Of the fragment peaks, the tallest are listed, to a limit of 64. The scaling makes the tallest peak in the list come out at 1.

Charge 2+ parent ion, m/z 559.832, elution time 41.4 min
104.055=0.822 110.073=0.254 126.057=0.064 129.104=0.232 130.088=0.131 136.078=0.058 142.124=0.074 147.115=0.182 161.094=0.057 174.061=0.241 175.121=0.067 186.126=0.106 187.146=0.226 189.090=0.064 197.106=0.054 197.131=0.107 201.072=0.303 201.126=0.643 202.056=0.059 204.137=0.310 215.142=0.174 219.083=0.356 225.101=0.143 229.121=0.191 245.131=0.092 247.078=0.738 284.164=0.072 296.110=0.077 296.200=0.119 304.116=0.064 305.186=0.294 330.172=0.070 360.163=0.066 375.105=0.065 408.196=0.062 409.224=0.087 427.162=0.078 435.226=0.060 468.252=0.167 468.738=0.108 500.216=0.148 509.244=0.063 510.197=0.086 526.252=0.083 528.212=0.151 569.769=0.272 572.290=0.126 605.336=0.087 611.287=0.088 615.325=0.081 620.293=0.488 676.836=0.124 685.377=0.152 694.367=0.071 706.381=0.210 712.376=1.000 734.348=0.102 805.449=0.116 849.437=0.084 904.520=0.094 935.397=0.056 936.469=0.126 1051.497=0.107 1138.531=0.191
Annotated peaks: y1 = 147.12, y2 = 204.14, y5 = 435.23, y7 = 605.34, y8 = 706.38, y9 = 805.45, y10 = 904.52, b2 = 215.14, y1-H2O = 129.10, y1-NH3 = 130.09, y2-H2O = 186.13, b2-H2O = 197.13, b3-H2O = 296.20, a2 = 187.15
Candidate: LTVVTGLSGSGK (secure)
Modified residues: none
Elemental formula: C48H87N13O17
Monoisotopic mass: 1117.6343 Da
Matched intensity: 19%
Bonds covered: 7 of 11
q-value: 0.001
Measured neutral mass: 1117.649 Da
Order not fixed by the main ion series: L1-T2, G6-L7, S8-S10

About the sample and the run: Conditions of this sample: material: bacterial cells; medium: meat simulation medium; time: exponential growth phase. The sample was digested using trypsin. Spectra were acquired by HCD fragmentation; the instrument was Q Exactive HF-X.